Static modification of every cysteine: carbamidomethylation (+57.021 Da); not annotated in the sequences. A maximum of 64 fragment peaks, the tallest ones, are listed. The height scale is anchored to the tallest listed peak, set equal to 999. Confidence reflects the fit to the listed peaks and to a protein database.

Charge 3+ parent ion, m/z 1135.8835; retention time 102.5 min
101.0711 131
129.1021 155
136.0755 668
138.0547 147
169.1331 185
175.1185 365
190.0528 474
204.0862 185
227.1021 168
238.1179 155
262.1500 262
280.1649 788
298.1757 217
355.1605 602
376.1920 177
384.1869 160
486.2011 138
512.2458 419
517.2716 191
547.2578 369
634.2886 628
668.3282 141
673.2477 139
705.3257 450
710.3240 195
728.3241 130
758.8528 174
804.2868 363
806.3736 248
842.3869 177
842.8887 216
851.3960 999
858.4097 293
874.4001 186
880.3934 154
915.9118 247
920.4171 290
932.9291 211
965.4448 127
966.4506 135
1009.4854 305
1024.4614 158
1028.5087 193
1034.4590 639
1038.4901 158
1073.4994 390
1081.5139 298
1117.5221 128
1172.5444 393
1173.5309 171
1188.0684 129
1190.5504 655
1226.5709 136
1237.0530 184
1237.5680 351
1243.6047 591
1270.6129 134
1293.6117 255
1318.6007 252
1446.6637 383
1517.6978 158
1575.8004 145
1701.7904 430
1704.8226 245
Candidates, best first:
1. GIPGFGNTGNISGAPVTYPSAGAQGVNNTASGNNSR isolated at M+1 0.90
Chemical formula: C142H222N46O52; Backbone bonds with an ion: 17 of 35; Organism: Homo sapiens
Assignments:
101.0711 131 Q immonium
129.1021 155 n/a
136.0755 668 Y immonium
138.0547 147 n/a
169.1331 185 n/a
175.1185 365 y1
190.0528 474 n/a
204.0862 185 n/a
227.1021 168 n/a
238.1179 155 n/a
262.1500 262 y2
280.1649 788 internal PVT-H2O
298.1757 217 internal PVT
355.1605 602 n/a
376.1920 177 y3
384.1869 160 internal PSAGA
486.2011 138 n/a
512.2458 419 internal PSAGAQ
517.2716 191 n/a
547.2578 369 y5
634.2886 628 y6
668.3282 141 n/a
673.2477 139 n/a
705.3257 450 y7
710.3240 195 n/a
728.3241 130 n/a
758.8528 174 n/a
804.2868 363 n/a
806.3736 248 y8
842.3869 177 y18-H2O^2
842.8887 216 y18-NH3^2
851.3960 999 y18^2
858.4097 293 n/a
874.4001 186 n/a
880.3934 154 n/a
915.9118 247 n/a
920.4171 290 y9
932.9291 211 y19^2
965.4448 127 n/a
966.4506 135 n/a
1009.4854 305 n/a
1024.4614 158 n/a
1028.5087 193 b11
1034.4590 639 y10
1038.4901 158 n/a
1073.4994 390 n/a
1081.5139 298 y22^2
1117.5221 128 n/a
1172.5444 393 y12-H2O
1173.5309 171 y12-NH3
1188.0684 129 n/a
1190.5504 655 y12
1226.5709 136 b14-NH3
1237.0530 184 n/a
1237.5680 351 n/a
1243.6047 591 b14
1270.6129 134 n/a
1293.6117 255 y27-H2O^2
1318.6007 252 y13
1446.6637 383 y15
1517.6978 158 y16
1575.8004 145 n/a
1701.7904 430 y18
1704.8226 245 n/a

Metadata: The sample was sourced from Homo sapiens. The sample: method: strong cation exchange fractionation; extract: strong cation exchange peptide fraction; fraction: SCX fraction 3. The protease used was trypsin. Fragmentation method: HCD.